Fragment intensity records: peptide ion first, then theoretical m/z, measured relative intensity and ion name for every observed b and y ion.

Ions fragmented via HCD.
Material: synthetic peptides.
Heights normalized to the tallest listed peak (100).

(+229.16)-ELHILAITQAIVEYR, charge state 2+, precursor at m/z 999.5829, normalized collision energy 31
175.119 / 49.0% "y1"
338.182 / 62.0% "y2"
359.213 / 70.0% "b1"
472.297 / 80.0% "b2"
609.356 / 100.0% "b3"
660.398 / 38.0% "b10++"
679.377 / 11.0% "y5"
722.440 / 75.0% "b4"
750.414 / 10.0% "y6"
835.524 / 43.0% "b5"
878.473 / 11.0% "y7"
906.561 / 32.0% "b6"
979.521 / 33.0% "y8"
1019.645 / 20.0% "b7"
1092.605 / 25.0% "y9"
1163.642 / 46.0% "y10"
1276.726 / 42.0% "y11"
1389.810 / 16.0% "y12"
1526.869 / 14.0% "y13"

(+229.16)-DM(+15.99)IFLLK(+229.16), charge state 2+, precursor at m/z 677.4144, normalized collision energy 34
345.197 / 80.0% "b1"
376.276 / 100.0% "y1"
489.360 / 67.0% "y2"
492.233 / 25.0% "b2"
602.444 / 50.0% "y3"
605.317 / 19.0% "b3"
749.512 / 65.0% "y4"
752.385 / 19.0% "b4"
862.596 / 23.0% "y5"
865.469 / 21.0% "b5"
978.553 / 14.0% "b6"
1009.632 / 5.0% "y6"

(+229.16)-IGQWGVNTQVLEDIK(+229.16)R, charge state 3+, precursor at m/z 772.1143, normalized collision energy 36
175.119 / 3.0% "y1"
323.234 / 4.0% "y3++"
343.254 / 3.0% "b1"
380.748 / 2.0% "y4++"
400.276 / 1.0% "b2"
528.334 / 3.0% "b3"
645.461 / 2.0% "y3"
665.898 / 1.0% "y9++"
714.414 / 3.0% "b4"
722.920 / 1.0% "y10++"
760.488 / 2.0% "y4"
771.435 / 10.0% "b5"
772.454 / 100.0% "y11++"
800.965 / 4.0% "y12++"
870.503 / 5.0% "b6"
889.530 / 2.0% "y5"
894.004 / 3.0% "y13++"
984.546 / 2.0% "b7"
986.544 / 6.0% "y15++"
1002.615 / 5.0% "y6"
1070.612 / 4.0% "b15++"
1085.594 / 1.0% "b8"
1101.683 / 3.0% "y7"
1213.653 / 2.0% "b9"
1229.741 / 1.0% "y8"
1312.721 / 1.0% "b10"
1330.789 / 1.0% "y9"
1444.832 / 2.0% "y10"
1600.922 / 2.0% "y12"